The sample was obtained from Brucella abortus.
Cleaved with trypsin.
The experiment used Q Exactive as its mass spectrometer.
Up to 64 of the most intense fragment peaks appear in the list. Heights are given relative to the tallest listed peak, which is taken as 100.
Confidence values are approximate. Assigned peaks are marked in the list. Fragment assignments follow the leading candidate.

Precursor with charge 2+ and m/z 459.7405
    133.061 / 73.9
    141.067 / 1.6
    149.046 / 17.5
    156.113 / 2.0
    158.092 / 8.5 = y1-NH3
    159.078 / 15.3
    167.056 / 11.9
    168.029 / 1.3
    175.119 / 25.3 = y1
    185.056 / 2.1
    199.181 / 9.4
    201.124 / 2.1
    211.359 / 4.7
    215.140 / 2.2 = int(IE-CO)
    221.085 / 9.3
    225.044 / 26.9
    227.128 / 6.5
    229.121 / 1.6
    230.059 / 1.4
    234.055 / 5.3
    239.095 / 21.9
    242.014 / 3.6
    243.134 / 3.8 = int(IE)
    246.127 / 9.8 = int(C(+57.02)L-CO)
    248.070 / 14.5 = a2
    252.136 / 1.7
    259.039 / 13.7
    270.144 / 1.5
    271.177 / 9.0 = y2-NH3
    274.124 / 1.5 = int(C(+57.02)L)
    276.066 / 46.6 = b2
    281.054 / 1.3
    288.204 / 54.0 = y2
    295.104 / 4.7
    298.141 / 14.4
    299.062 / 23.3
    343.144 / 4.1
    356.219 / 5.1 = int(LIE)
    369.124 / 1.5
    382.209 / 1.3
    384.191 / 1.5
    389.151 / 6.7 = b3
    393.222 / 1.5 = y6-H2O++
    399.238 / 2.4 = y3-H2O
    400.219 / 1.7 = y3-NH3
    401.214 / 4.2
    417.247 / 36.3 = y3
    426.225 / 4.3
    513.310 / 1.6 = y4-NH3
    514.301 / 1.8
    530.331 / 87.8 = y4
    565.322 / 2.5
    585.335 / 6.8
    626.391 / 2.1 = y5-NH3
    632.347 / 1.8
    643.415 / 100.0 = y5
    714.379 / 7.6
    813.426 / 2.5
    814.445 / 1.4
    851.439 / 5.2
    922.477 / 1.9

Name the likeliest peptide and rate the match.
DC(+57.02)LIELR, probability 99%
Probably co-isolated: ILDLAHEALPER [z=3] - 401.214 (y3), 514.301 (y4), 585.335 (y5), 714.379 (y6), 851.439 (y7), 922.477 (y8)